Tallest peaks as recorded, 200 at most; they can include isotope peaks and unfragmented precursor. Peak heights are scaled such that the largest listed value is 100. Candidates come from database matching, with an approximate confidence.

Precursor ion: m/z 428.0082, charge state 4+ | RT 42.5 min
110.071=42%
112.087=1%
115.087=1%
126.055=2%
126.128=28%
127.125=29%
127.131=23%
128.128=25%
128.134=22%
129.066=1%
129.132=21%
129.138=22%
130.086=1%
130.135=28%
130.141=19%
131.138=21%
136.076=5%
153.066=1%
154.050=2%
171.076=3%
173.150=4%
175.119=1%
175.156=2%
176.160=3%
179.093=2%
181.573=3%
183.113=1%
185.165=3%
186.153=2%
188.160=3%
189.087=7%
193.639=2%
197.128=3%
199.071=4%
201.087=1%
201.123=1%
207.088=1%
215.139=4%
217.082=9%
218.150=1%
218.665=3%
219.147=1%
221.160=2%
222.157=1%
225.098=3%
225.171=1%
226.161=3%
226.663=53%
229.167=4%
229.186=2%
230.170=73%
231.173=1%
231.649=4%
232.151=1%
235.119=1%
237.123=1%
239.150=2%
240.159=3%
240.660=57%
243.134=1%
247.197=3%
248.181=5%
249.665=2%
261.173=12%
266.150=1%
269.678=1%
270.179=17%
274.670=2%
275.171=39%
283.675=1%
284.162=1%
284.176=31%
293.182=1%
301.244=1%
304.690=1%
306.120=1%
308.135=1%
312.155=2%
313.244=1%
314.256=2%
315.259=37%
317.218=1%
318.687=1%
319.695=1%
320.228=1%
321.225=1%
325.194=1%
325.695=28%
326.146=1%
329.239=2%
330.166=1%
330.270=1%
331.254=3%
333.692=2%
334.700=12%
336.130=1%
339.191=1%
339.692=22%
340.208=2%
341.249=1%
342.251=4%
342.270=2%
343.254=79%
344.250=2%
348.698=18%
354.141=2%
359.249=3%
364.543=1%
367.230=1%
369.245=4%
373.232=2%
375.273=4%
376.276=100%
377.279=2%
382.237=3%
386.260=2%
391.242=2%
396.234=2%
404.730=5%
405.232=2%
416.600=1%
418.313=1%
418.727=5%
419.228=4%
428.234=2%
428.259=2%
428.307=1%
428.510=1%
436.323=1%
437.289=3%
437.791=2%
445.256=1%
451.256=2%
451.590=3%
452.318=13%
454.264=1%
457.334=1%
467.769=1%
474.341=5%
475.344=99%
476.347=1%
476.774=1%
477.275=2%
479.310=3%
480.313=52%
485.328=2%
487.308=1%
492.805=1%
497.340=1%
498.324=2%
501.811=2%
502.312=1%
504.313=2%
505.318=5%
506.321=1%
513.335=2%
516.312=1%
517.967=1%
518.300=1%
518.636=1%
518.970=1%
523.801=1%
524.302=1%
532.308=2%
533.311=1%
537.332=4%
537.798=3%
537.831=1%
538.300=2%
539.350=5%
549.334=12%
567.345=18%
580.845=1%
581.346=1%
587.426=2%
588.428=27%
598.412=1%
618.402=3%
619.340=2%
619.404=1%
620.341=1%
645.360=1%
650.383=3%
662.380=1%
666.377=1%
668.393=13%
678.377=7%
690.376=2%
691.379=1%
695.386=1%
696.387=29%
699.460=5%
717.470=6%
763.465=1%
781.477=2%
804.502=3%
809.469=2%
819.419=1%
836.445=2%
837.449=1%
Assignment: (+229.16)-RYSAEVRLEK(+229.16)
Probability: 0.99
Chemical formula: C70[13C]8H131N19[15N]2O21; Precursor mass error: -0.0 ppm; Intensity explained: 37%; Bonds covered: 8 of 9; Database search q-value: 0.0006; Order not fixed by the main ion series: V6-R7
What each peak is: 112.087 imm. R-NH3, 126.128 reporter, 127.125 reporter, 127.131 reporter, 128.128 reporter, 128.134 reporter, 129.132 reporter, 129.138 reporter, 130.135 reporter, 130.141 reporter, 131.138 reporter, 136.076 imm. Y, 193.639 b1++, 230.170 intact tag, 231.173 intact tag isotope, 275.171 b2++, 318.687 b3++, 359.249 y1-NH3, 364.543 b7+++, 376.276 y1, 377.279 y1 isotope, 418.727 b5++, 419.228 b5++ isotope, 437.289 y5++, 437.791 y5++ isotope, 445.256 b9+++, 487.308 y2-H2O, 492.805 y6-H2O++, 501.811 y6++, 502.312 y6++ isotope, 505.318 y2, 506.321 y2 isotope, 532.308 b2-NH3, 533.311 b2-NH3 isotope, 537.332 y7++, 537.798 b7-NH3++, 537.831 y7++ isotope, 538.300 b7-NH3++ isotope, 549.334 b2, 580.845 y8++, 581.346 y8++ isotope, 618.402 y3, 619.340 b3-NH3, 619.404 y3 isotope, 620.341 b3-NH3 isotope, 662.380 y9++, 690.376 b4-NH3, 691.379 b4-NH3 isotope, 819.419 b5-NH3, 836.445 b5, 837.449 b5 isotope

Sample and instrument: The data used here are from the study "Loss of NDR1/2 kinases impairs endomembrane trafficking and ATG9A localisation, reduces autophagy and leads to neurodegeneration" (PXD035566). In terms of species, the sample is from Mus musculus. Sample conditions: strain: C57BL/6J background; material: hippocampus; time: postnatal day 20; extract: total proteome (phospho-enrichment flow-through), high-pH reversed-phase fraction; tmt mix: 5 control and 5 Ndr1/2 double knockout hippocampi; fraction: high-pH fraction 4. The peptides result from digestion with trypsin. Spectra were recorded on Orbitrap Eclipse using HCD fragmentation.